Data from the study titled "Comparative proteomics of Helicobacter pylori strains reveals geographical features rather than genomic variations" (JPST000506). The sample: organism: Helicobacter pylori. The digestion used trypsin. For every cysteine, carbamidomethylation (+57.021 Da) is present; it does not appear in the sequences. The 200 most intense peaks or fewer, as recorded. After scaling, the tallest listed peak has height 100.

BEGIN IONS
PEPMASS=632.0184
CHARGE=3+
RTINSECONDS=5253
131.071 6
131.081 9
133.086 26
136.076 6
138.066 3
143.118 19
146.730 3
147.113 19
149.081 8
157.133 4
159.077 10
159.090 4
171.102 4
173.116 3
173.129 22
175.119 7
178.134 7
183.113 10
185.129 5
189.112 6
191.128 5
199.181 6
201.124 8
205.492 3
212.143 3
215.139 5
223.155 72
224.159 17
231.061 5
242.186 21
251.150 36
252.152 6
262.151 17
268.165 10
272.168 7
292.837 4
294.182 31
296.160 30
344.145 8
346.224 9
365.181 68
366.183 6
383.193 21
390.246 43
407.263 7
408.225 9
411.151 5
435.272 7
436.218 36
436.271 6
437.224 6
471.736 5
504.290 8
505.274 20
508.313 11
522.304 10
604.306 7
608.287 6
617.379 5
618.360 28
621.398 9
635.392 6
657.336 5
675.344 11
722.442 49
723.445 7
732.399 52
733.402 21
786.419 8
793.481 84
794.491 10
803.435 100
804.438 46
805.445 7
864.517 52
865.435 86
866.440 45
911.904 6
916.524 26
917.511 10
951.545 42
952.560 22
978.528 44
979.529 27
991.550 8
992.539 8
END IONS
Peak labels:
ion	m/z
y1	147.113
y3	390.246
y4	505.274
y5	618.360
y6	732.399
y7	803.435
y8	916.524
b2	251.150
b4	435.272
b5	522.304
b6	635.392
b8	865.435
b9	978.528
y7-NH3	786.419
b3-H2O	346.224
b5-H2O	504.290
b6-H2O	617.379
a2	223.155
int. AS-CO	131.081
int. LA-CO	157.133
int. AS	159.077
int. SI-CO	173.129
int. SI-H2O	183.113
int. LA	185.129
int. SI	201.124
int. DD	231.061
int. IDD	344.145
a2 iso1	224.159
b2 iso1	252.152
y6 iso1	733.402
y7 iso1	804.438
y7 iso2	805.445
b8 iso1	866.440
b9 iso1	979.529
Peptide: HILASIDDLIANLDSRK - firm, 99%
PTMs: none
Formula: C82H140N24O27
Precursor mass error: +0.7 ppm
Backbone bonds with an ion: 12 of 16
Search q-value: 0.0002